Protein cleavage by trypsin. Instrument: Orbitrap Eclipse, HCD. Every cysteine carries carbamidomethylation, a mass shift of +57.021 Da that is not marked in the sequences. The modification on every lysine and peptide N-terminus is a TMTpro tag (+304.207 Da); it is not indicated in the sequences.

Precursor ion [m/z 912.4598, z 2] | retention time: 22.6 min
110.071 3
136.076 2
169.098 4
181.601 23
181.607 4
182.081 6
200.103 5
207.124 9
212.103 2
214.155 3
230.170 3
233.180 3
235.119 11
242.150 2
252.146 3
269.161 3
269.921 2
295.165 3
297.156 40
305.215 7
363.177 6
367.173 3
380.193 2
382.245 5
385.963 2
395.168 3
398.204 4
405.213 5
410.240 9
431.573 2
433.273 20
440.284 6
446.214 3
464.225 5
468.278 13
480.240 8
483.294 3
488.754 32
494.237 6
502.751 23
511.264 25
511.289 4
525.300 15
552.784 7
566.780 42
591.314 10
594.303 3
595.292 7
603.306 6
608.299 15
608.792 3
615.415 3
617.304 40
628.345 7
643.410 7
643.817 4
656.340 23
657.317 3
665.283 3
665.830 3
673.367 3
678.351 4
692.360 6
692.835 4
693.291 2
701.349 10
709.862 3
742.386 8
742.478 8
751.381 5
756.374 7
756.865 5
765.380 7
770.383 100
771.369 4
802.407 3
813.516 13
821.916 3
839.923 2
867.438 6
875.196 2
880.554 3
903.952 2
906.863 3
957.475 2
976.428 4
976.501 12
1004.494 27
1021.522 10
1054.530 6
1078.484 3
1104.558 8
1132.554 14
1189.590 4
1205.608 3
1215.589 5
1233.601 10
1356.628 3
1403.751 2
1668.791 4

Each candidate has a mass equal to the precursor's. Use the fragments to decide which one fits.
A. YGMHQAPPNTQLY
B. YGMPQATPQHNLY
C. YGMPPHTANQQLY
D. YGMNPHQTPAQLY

Answer: D

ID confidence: 0.99
Fragment ions:
110.071: imm. H
136.076: imm. Y
169.098: int. PA
182.081: y1
200.103: int. AQ
207.124: int. PH-CO
212.103: int. NP
214.155: int. QL-CO
235.119: int. PH
242.150: int. QL
295.165: y2
297.156: int. PAQ
305.215: intact tag
363.177: int. PHQ
367.173: int. HQT
398.204: int. QTPA
405.213: y3-H2O
410.240: int. PAQL
440.284: a1
464.225: int. PHQT
468.278: b1
494.237: b6-NH3^2
502.751: b6^2
525.300: b2
566.780: b7^2
591.314: y5
608.299: b8-H2O^2
608.792: b8-NH3^2
617.304: b8^2
628.345: a3
656.340: b3
657.317: b9-NH3^2
665.830: b9^2
692.360: y6
692.835: b10-NH3^2
701.349: b10^2
742.386: a4
756.374: b11-H2O^2
756.865: b11-NH3^2
765.380: b11^2
770.383: b4
802.407: y7-H2O
821.916: b12^2
867.438: b5
903.952: parent-NH3^2
957.475: y8
976.501: a6
1004.494: b6
1054.530: y9
1104.558: a7
1132.554: b7
1205.608: a8
1215.589: b8-H2O
1233.601: b8
1356.628: y12